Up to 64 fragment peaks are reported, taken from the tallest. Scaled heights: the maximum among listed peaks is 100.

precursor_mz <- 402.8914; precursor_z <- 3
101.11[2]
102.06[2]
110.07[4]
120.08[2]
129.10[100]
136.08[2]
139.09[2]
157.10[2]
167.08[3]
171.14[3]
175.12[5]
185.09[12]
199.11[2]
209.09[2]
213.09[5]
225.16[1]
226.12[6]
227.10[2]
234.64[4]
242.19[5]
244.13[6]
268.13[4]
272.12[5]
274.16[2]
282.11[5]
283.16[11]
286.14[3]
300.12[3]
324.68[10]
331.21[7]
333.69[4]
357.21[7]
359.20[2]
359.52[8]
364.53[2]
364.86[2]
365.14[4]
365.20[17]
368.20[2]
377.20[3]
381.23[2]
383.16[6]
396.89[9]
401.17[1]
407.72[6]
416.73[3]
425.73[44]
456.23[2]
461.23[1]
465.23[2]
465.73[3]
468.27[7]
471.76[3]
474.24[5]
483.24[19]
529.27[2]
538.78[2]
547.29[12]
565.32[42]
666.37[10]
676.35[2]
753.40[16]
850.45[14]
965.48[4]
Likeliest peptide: IKDPSTPHGVR 0.99
Elemental formula: C52H87N17O16
Theoretical neutral mass: 1205.6517 Da
Precursor error: +0.6 ppm
Matched intensity: 85%
Precursor neutral mass: 1205.652 Da
Order not fixed by the main ion series: G9-V10
Assignments:
ion	m/z
int GV-CO	129.10
y8^2	425.73
y5	565.32
y9^2	483.24
y10^3	365.20
y7	753.40
y8	850.45
y10^2	547.29
int PS	185.09
y5^2	283.16
y6	666.37
y6-H2O^2	324.68
prec-H2O^3	396.89
y3	331.21
y4	468.27
b3	357.21
int KD	244.13
b2	242.19
y1	175.12
int DPS-H2O	282.11
y9-H2O^2	474.24
int DP	213.09
int PST-H2O	268.13
y4^2	234.64
y6^2	333.69
H immonium	110.07
y9	965.48
int PS-H2O	167.08
int DPS	300.12
y8-H2O^2	416.73
int PST	286.14
y7^2	377.20
y10-NH3^2	538.78
int GV	157.10
int TP	199.11
K immonium	101.11
y7-H2O^2	368.20
int DPST	401.17
b2-NH3	225.16

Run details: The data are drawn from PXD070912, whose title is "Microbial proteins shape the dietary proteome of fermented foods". Recorded for this sample: material: tempeh; extract: SDS lysate, S-Trap tryptic peptides. The proteins had been digested by trypsin. Run on Orbitrap Exploris 480, fragmented with HCD.